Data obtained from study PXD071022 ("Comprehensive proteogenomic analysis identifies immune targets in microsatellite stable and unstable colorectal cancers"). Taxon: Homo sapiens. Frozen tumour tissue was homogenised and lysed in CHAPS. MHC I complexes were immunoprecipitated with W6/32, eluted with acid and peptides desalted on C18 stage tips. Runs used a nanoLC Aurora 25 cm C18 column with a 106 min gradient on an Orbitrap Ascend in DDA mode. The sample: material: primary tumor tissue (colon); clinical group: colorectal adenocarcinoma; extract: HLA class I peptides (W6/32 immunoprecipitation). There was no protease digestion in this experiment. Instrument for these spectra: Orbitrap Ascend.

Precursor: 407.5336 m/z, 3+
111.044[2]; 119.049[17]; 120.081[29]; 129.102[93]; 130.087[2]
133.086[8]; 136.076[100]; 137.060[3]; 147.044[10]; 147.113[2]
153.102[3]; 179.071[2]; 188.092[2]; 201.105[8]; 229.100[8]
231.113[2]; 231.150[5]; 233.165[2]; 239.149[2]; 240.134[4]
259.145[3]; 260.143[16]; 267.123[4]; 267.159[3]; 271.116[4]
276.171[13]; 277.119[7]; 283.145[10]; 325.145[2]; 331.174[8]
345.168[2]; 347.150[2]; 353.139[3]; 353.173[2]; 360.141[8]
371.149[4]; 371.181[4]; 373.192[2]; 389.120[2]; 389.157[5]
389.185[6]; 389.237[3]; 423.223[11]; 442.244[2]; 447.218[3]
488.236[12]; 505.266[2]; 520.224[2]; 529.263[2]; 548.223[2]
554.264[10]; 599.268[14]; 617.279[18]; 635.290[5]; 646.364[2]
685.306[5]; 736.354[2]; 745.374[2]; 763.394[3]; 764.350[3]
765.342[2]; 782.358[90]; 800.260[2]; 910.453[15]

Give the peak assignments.
423.223	y_3
554.264	y_4
685.306	y_5
782.358	y_6
910.453	y_7
529.263	y_8²⁺
277.119	y_2-H2O
764.350	y_6-H2O
447.218	y_7-NH3²⁺
283.145	a_2
201.105	int. PM-CO
229.100	int. PM
260.143	int. MK
276.171	int. FK
360.141	int. PMM
389.185	int. MKE
488.236	int. KPMM
520.224	int. MMKE
617.279	int. PMMKE
120.081	F immonium
136.076	Y immonium

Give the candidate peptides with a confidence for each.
{"YFKPMMKEF": "confident, 99%"}

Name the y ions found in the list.
y3, y4, y5, y6, y7 and y8.

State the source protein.
BOS complex subunit NOMO1 (NOMO1, Q15155), residues 925 to 933; number of other genes with the same peptide: 2.

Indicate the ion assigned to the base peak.
The ion Y immonium gives the peak at m/z 136.076; it corresponds to the immonium ion of tyrosine.

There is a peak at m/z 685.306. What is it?
Identity of m/z 685.306: y_5 - the last 5 residues (MMKEF), charge 1+.